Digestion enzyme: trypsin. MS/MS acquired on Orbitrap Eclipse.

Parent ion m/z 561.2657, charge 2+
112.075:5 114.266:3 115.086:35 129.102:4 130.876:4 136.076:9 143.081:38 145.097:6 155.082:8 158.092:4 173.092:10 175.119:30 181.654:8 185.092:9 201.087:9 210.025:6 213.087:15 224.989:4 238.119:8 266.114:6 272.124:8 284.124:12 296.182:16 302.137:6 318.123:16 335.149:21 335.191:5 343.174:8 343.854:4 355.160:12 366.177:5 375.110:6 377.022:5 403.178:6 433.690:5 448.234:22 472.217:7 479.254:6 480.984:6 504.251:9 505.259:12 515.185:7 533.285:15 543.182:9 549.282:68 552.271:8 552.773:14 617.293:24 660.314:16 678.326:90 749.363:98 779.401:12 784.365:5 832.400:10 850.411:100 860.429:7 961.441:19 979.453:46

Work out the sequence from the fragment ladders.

Precursor at m/z 561.2657 and 2+, hence neutral mass 1120.517 Da.

Reading the y ions from the C-terminus, with water plus a proton (19.018) as the start:
y1 175.119: +156.101 = R
y2 335.149: +160.030 = C(+57.02)
y3 448.234: +113.085 = L/I
y4 549.282: +101.048 = T
y5 678.326: +129.044 = E
y6 749.363: +71.037 = A
y7 850.411: +101.048 = T
y8 979.453: +129.042 = E
Spacing between the final y ion and MH+: 142.07 = perhaps A + A

b series from the N-terminal end, starting value H+ (1.007):
b2 143.081: +142.074 = perhaps A + A
b3 272.124: +129.043 = E

Together the steps give [142.074 Da]ETAETLC[+57.0215]R, with each open stretch written as its mass. Mass does not tell L from I, so L stands for either.

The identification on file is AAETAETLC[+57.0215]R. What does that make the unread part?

142.074 = AA (calculated 142.074)
Peptide mass: 1120.518 Da (calculated).

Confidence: 99%
Assigned peaks: 175.119 is y1 +R | 335.149 is y2 +C[+57.0215] | 448.234 is y3 +L | 549.282 is y4 +T | 678.326 is y5 +E | 749.363 is y6 +A | 850.411 is y7 +T | 979.453 is y8 +E | 143.081 is b2 +AA | 272.124 is b3 +E | 158.092 is y1-NH3 | 318.123 is y2-NH3 | 660.314 is y5-H2O | 366.177 is y6-H2O++ | 832.400 is y7-H2O | 961.441 is y8-H2O | 355.160 is b4-H2O | 115.086 is a2 | 145.097 is int TA-CO | 155.082 is int TA-H2O | 173.092 is int TA | 201.087 is int AE | 284.124 is int AET-H2O | 302.137 is int AET